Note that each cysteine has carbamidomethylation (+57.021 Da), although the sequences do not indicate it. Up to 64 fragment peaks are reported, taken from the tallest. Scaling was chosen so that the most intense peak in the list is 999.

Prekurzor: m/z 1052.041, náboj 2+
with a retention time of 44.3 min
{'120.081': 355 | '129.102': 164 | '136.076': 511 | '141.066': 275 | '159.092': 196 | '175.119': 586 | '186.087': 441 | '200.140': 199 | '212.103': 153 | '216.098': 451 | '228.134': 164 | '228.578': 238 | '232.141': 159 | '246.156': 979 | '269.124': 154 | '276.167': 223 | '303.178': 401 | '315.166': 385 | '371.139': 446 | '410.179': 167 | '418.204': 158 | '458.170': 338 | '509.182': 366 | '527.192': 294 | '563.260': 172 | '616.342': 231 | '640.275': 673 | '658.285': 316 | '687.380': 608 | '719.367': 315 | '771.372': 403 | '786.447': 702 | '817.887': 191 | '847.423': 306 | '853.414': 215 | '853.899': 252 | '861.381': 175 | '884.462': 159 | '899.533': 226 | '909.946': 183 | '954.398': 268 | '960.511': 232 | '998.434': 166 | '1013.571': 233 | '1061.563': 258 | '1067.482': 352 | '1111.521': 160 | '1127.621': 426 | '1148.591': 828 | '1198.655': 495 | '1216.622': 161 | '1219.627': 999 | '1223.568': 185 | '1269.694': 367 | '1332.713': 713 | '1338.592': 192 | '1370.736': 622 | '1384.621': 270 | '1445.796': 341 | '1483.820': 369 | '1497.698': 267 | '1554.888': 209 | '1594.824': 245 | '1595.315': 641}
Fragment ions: 1219.627 y12 | 1148.591 y11 | 1332.713 y13 | 640.275 b6-H2O | 175.119 y1 | 371.139 b3 | 771.372 b7 | 303.178 y3 | 1445.796 y14 | 458.170 b4 | 658.285 b6 | 719.367 y7 | 847.423 y8 | 527.192 b5-H2O | 1061.563 y10 | 960.511 y9 | 232.141 y2 | 884.462 b8 | 418.204 y4 | 212.103 a2
Hits:
* (pyro)-QQMSSLLLASTLQSTLDAGR [0.99]
PTMs: cyclisation to pyroglutamate on the N-terminus | Elemental formula: C88H151N25O32S | Calculated mass: 2102.0678 Da | Matched intensity: 37% | From protein: Pericentrin (PCNT, O95613) | Position in protein: 1605-1624 | Order not shown by the fragments: Q1-M3, S5-L6, S14-L16

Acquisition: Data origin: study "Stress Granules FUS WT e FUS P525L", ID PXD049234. Sampled organism(s): Homo sapiens. Sample conditions: material: stress granule immunoprecipitate; genotype: FUS P525L; treatment: anti-GFP pull-down (GFP-G3BP1); stress: sodium arsenite 0.5 mM. The digestion used trypsin. Fragmentation: HCD; instrument: Orbitrap Exploris 480.